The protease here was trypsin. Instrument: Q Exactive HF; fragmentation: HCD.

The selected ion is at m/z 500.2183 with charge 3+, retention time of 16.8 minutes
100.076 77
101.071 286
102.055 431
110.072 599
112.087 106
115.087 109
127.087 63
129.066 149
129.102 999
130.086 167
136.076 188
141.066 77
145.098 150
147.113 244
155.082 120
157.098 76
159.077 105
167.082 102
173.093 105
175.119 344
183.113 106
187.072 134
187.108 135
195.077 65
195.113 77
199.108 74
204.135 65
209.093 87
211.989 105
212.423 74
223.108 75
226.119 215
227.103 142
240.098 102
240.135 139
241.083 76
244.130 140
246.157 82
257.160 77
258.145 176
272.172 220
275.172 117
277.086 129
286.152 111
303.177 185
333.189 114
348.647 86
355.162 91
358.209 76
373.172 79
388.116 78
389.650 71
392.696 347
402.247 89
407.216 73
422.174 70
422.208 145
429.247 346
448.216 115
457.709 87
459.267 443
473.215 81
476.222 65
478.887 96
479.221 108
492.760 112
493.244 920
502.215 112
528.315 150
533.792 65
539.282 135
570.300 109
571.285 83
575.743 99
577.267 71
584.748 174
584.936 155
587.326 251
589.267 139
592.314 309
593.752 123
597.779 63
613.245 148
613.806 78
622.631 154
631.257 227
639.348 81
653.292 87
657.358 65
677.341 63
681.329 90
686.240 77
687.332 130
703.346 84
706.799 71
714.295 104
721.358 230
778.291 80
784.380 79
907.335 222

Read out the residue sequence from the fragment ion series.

The precursor, m/z 500.2183 with charge state 3+, has neutral mass 1497.633 Da.

Here is the y series, read from the C-terminus and starting from water plus a proton (19.018):
y1 147.113: +128.095 = K
y2 275.172: +128.059 = Q
y3 422.208: +147.036 = M(+15.99)
y4 493.244: +71.036 = A
y5 592.314: +99.070 = V
y6 721.358: +129.044 = E
The whole peptide (MH+) lies 777.28 above the last y ion, matching a gap, left open

From the N-terminus, the b series, with one proton (1.007) as its origin:
b2 244.130: +243.123 = a gap that may be D + K, or R + S (this step gives no order)
b3 373.172: +129.042 = E
b4 502.215: +129.043 = E
b5 631.257: +129.042 = E
b6 778.291: +147.034 = M(+15.99)
b7 907.335: +129.044 = E

Result: [243.123]EEEM[+15.9949]EVAM[+15.9949]QK, incomplete where a mass is shown.

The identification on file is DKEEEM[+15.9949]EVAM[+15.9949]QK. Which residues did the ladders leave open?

The gap of 243.123 is DK, calculated 243.122.
Calculated mass 1497.633 Da; observed 1497.633 Da.

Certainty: 0.99
Peaks accounted for:
147.113  y1 +K
275.172  y2 +Q
422.208  y3 +M[+15.9949]
493.244  y4 +A
592.314  y5 +V
721.358  y6 +E
244.130  b2 +DK
373.172  b3 +E
502.215  b4 +E
631.257  b5 +E
778.291  b6 +M[+15.9949]
389.650  b6²⁺
907.335  b7 +E
129.102  y1-H2O
130.086  y1-NH3
257.160  y2-H2O
258.145  y2-NH3
358.209  y3-CH4SO
429.247  y4-CH4SO
476.222  y4-NH3
528.315  y5-CH4SO
657.358  y6-CH4SO
703.346  y6-H2O
226.119  b2-H2O
227.103  b2-NH3
355.162  b3-H2O
613.245  b5-H2O
714.295  b6-CH4SO
478.887  precursor-CH4SO³⁺
101.071  imm Q
102.055  imm E
479.221  precursor-CH4SO³⁺ isotope
Probably co-isolated: GSDHSSDKSPSTPEQGVQR (4+), giving y1 175.119, y2 303.177, y3 402.247, y4 459.267, y5 587.326, b7 686.240